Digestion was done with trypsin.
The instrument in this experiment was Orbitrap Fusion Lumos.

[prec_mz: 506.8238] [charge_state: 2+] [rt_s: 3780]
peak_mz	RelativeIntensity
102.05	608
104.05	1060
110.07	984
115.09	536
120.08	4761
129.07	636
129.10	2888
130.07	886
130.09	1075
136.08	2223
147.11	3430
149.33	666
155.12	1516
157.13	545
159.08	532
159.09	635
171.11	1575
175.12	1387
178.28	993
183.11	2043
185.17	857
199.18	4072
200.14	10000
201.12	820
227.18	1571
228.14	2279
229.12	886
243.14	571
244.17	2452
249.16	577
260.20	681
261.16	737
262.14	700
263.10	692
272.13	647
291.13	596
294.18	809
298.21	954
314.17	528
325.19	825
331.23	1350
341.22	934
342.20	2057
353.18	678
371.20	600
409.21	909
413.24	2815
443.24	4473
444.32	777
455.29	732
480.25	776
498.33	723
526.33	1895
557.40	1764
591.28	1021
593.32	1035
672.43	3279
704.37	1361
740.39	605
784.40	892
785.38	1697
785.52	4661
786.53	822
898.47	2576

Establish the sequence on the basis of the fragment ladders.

At charge 2+, a precursor m/z of 506.8238 gives a neutral mass of 1011.633 Da.

y-ion ladder, read starting at the C-terminus, from H2O plus a proton (19.018):
y1 147.11: +128.09 = K
y2 260.20: +113.09 = L/I
y3 331.23: +71.03 = A
y4 444.32: +113.09 = L/I
y5 557.40: +113.08 = L/I
y6 672.43: +115.03 = D
y7 785.52: +113.09 = L/I
Whole peptide (MH+) minus the last y ion: 227.12 = perhaps A + R, or L/I + N, or Q + V (order unknown)

b series, read from the N-terminus, starting from a proton (1.007):
b2 228.14: +227.13 = perhaps A + R, or L/I + N, or Q + V (order unknown)
b3 341.22: +113.08 = L/I

From these steps alone: <gap 227.13>LDLLALK. L = Leu or Ile.

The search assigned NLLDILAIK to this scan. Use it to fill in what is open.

227.13: NL, 227.127 by calculation
Whole peptide: calculated 1011.633 Da, measured 1011.633.

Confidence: almost certain
Fragment annotation: 200.14 a2, 785.52 y7, 147.11 y1, 672.43 y6, 129.10 y1-H2O, 413.24 internal-DILA, 228.14 b2, 342.20 internal-LLD, 557.40 y5, 331.23 y3, 130.09 y1-NH3, 298.21 internal-ILA, 341.22 b3, 444.32 y4, 455.29 internal-LLDI, 260.20 y2